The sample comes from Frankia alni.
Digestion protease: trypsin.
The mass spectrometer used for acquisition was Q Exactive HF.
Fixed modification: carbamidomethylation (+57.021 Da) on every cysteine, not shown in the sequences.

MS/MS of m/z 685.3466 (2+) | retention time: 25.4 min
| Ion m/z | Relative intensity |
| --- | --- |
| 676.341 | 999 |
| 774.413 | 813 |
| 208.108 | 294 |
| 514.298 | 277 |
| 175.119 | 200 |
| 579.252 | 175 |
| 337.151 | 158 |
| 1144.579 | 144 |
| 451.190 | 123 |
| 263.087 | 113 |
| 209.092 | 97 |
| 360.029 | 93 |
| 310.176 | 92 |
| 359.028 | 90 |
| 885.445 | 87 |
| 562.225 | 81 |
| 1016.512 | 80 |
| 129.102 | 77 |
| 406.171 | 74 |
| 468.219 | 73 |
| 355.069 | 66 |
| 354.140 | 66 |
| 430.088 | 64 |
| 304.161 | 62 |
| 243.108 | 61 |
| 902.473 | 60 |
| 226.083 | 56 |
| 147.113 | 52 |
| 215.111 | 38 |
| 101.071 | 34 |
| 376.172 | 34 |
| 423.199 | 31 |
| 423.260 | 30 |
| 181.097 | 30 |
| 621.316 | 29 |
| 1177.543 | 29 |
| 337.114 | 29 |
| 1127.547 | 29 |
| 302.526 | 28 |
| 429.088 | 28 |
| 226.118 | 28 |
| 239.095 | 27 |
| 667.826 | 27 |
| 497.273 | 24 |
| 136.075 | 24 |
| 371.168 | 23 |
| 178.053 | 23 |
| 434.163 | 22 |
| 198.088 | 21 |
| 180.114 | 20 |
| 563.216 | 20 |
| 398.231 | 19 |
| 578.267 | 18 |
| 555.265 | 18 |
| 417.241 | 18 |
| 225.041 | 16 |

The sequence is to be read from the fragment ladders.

Given a precursor m/z of 685.3466 and a charge of 2+, the neutral mass equals 1368.679 Da.

Reading from the C-terminal end, the y series starts at water plus a proton (19.018):
y1 175.119: +156.101 = R
y2 304.161: +129.042 = E
y3 417.241: +113.080 = L/I
y4 514.298: +97.057 = P
y6 774.413: +260.115 = a gap consistent with L/I + M(+15.99), or P + Y
y7 902.473: +128.060 = Q
y8 1016.512: +114.039 = N
y9 1144.579: +128.067 = Q
MH+ minus the last y ion: 225.11 = a gap consistent with P + Q

In the b series, reading runs from the N-terminus and begins at a proton (1.007):
b2 226.118: +225.111 = a gap consistent with P + Q
b4 468.219: +242.101 = a gap consistent with N + Q

Result: [225.111]QNQ[260.115]PLER, incomplete where a mass is shown. Read L as L or I.

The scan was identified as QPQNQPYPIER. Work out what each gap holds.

The gap of 225.111 is QP, calculated 225.111.
The gap of 260.115 is PY, calculated 260.116.
The whole peptide comes to 1368.679 Da, against 1368.679 measured.

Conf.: secure
Fragment matches: 175.119 -> y1 | 304.161 -> y2 | 417.241 -> y3 | 514.298 -> y4 | 774.413 -> y6 | 902.473 -> y7 | 1016.512 -> y8 | 1144.579 -> y9 | 621.316 -> y10^2 | 226.118 -> b2 | 468.219 -> b4 | 497.273 -> y4-NH3 | 885.445 -> y7-NH3 | 1127.547 -> y9-NH3 | 208.108 -> b2-H2O | 209.092 -> b2-NH3 | 337.151 -> b3-NH3 | 451.190 -> b4-NH3 | 578.267 -> b5-H2O | 579.252 -> b5-NH3 | 101.071 -> a1 | 676.341 -> precursor-H2O^2 | 243.108 -> internal-QN | 371.168 -> internal-QNQ | 136.075 -> immonium Y